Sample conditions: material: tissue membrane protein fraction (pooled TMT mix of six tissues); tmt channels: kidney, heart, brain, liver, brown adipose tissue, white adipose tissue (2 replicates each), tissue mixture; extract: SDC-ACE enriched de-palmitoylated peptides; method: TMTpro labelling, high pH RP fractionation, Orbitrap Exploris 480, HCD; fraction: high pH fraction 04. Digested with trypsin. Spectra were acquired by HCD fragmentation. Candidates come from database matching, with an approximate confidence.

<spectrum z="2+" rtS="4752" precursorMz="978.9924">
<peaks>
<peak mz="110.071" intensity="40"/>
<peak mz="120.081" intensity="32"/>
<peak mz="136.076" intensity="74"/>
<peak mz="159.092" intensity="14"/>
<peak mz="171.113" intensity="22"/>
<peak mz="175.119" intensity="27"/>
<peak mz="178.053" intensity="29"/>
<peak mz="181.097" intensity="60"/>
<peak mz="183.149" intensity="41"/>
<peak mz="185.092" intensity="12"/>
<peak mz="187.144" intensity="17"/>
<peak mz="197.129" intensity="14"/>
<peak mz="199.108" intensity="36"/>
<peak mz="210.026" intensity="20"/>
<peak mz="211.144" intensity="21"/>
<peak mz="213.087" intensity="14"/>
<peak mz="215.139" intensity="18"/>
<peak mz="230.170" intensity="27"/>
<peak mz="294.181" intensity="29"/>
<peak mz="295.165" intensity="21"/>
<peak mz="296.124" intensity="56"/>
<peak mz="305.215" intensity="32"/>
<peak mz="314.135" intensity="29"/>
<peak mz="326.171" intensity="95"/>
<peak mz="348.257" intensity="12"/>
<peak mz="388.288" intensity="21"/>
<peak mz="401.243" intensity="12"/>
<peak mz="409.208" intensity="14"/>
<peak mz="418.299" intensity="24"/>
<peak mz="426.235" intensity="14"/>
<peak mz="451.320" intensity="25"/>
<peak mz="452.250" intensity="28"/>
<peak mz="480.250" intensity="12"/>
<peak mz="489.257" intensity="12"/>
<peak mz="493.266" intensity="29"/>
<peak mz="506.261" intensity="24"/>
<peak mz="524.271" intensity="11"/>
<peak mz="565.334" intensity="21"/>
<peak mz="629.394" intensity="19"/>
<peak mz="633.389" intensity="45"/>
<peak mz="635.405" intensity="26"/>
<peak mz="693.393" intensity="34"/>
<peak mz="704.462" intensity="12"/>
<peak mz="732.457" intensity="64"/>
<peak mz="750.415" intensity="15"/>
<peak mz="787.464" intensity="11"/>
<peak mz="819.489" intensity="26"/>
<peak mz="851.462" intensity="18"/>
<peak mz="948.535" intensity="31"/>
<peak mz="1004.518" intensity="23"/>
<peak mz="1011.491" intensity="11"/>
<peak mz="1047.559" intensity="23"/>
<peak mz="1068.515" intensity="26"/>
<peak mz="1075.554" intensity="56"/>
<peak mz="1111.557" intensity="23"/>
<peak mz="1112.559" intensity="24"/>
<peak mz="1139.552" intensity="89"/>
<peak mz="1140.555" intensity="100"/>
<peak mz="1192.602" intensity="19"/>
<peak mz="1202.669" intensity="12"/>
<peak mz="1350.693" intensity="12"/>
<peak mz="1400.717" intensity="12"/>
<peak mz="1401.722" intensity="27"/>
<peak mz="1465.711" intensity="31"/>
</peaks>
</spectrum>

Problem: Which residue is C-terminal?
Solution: That is tyrosine (Y).

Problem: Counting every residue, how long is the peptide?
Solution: Its length is 15 residues.

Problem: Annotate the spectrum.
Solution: 295.165 [y2 +IY] | 493.266 [y4 +PT] | 452.250 [b1 +[TMTpro]-M[Oxidation]] | 565.334 [b2 +L] | 693.393 [b3 +Q] | 750.415 [b4 +G] | 851.462 [b5 +T] | 1011.491 [b6 +C[Carbamidomethyl]] | 1068.515 [b7 +G] | 1139.552 [b8 +A] | 629.394 [b3-64] | 787.464 [b5-64] | 1004.518 [b7-64] | 1075.554 [b8-64] | 1400.717 [b11-64] | 1111.557 [a8] | 296.124 [internal-DPT-18] | 314.135 [internal-DPT] | 326.171 [internal-PID] | 524.271 [internal-PIDPT] | 136.076 [Imm-Y] | 305.215 [cleaved tag] | 1112.559 [a8 iso1] | 1140.555 [b8 iso1]

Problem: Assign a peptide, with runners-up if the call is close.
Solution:
#1 [TMTpro]-M[Oxidation]LQGTC[Carbamidomethyl]GAPIDPTIY, 99%

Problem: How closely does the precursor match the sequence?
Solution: Against the calculated m/z of 978.9901, the error is +2.3 ppm.

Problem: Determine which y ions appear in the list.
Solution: y2 and y4.

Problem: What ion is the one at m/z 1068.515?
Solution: m/z 1068.515 is b7: the first 7 residues (MLQGTCG), charge 1+.

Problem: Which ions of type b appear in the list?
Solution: b1, b2, b3, b4, b5, b6, b7 and b8.